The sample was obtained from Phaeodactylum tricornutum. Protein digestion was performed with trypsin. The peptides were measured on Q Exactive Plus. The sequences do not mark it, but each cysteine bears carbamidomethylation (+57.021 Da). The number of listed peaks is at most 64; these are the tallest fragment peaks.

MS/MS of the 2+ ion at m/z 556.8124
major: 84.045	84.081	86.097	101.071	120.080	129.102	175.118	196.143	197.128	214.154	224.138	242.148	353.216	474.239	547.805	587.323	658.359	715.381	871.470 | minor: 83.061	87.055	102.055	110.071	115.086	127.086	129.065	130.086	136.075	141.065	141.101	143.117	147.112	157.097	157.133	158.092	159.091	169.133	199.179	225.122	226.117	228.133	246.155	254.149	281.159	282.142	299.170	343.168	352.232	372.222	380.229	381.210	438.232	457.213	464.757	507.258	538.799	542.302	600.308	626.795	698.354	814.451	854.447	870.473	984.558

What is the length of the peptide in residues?
11 residues.

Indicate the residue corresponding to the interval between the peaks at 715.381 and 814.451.
gap=99.070; residue=valine (V); residue mass=99.068

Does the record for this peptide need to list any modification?
Modifications to report: none.

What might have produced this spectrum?
QLGVGALNNAR - very high

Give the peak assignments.
immonium Q-NH3 = 84.05; immonium L/I = 86.10; immonium N = 87.06; a1 = 101.07; internal GA = 129.07; internal GV-CO = 129.10; internal GV = 157.10; y1-NH3 = 158.09; y1 = 175.12; a2 = 214.15; b2-H2O = 224.14; b2-NH3 = 225.12; internal LN = 228.13; b2 = 242.15; y2 = 246.16; b3-H2O = 281.16; b3-NH3 = 282.14; b3 = 299.17; y3-NH3 = 343.17; b4-H2O = 380.23; b4-NH3 = 381.21; b5-NH3 = 438.23; y4-NH3 = 457.21; y4 = 474.24; precursor-H2O²⁺ = 547.81; y5 = 587.32; y6 = 658.36; y7-NH3 = 698.35; y7 = 715.38; y8 = 814.45; y9-NH3 = 854.45; y9 = 871.47; y10 = 984.56

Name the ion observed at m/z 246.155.
m/z 246.155 is due to y2, that is, the last 2 residues (AR), charge 1+.